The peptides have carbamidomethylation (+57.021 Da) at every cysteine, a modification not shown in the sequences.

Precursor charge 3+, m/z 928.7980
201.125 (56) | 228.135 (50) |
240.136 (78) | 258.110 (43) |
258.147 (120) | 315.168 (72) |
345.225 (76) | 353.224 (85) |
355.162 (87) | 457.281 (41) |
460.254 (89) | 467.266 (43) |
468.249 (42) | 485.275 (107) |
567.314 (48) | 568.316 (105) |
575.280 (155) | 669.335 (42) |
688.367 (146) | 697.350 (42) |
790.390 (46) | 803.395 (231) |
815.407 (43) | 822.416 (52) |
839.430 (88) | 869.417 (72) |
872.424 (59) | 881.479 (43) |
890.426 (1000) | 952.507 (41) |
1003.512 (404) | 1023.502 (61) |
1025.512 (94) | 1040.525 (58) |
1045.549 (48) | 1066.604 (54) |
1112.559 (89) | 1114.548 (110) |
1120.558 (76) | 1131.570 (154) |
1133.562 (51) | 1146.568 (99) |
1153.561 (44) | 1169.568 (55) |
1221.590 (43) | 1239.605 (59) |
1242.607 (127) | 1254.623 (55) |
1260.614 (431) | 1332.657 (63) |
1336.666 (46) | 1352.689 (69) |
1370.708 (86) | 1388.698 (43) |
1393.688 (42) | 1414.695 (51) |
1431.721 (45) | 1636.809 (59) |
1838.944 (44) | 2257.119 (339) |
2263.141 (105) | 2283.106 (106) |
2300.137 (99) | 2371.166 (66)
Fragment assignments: none
Leading candidate: none found
Measured neutral mass: 2783.372 Da

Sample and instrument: The analysed material came from Homo sapiens. Digestion protease: trypsin. The instrument used was Orbitrap Exploris 480. Charge deconvolution was applied to those fragments whose charge was readable.